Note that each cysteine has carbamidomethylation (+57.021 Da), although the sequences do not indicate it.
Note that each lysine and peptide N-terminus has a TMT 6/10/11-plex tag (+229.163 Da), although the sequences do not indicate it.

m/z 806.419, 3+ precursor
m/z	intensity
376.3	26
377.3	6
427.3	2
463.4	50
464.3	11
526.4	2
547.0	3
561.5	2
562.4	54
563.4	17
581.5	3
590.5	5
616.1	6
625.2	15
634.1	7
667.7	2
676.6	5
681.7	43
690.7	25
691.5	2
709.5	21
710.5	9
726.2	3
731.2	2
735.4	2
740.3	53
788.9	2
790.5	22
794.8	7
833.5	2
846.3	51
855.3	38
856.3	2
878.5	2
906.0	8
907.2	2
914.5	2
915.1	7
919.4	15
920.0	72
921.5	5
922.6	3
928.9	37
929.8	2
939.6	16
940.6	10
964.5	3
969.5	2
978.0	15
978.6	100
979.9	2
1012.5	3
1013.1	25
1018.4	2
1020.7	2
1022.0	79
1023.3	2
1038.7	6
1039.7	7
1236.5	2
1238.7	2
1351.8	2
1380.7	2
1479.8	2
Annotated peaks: y3 at 562.4, b11^2 at 740.3, y2 at 463.4, b13^2 at 855.3, b14^2 at 928.9, y1 at 376.3, b10^2 at 690.7, y4 at 709.5, y3 M+1 at 563.4, y6 at 939.6, b15^2 at 978.0, b14-H2O^2 at 919.4, b9-H2O^2 or b9-NH3^2 at 625.2, y2 M+1 at 464.3, y6 M+1 at 940.6, y4 M+1 at 710.5, b9^2 at 634.1, y1 M+1 at 377.3, y7 at 1038.7, b8^2 at 590.5, b8-H2O^2 at 581.5, b7^2 at 547.0, b5 at 833.5
Call: YHESSQMSSLVETFVSK (98%)
Modifications: only the fixed ones
Formula: C101[13C]8H171N23[15N]2O34S
Matched intensity: 48%
Cleavages seen: 10 of 16
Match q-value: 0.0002
Protein: ATP-dependent RNA helicase DHX29 (DHX29, Q7Z478)
Position in protein: 956-972
Species: Homo sapiens
Measured neutral mass: 2416.235 Da
Residues whose order the peaks leave open: Y1-S5, Q6-M7, E12-T13

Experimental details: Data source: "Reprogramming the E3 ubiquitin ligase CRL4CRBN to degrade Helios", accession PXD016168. The sample analysed here came from Homo sapiens. Sample details: run type: fraction series; strain: Jurkat; material: cells; health: T-cell acute lymphoblastic leukemia cell line; time: 4 hours; tmt channels: vehicle (DMSO) x3, ALV1 1 µM, ALV2 1 µM; fraction: 23. The proteins were cleaved with trypsin. MS instrument: Orbitrap Fusion Lumos | fragmentation: CID. MS2 resolution: low (0.5 m/z tolerance).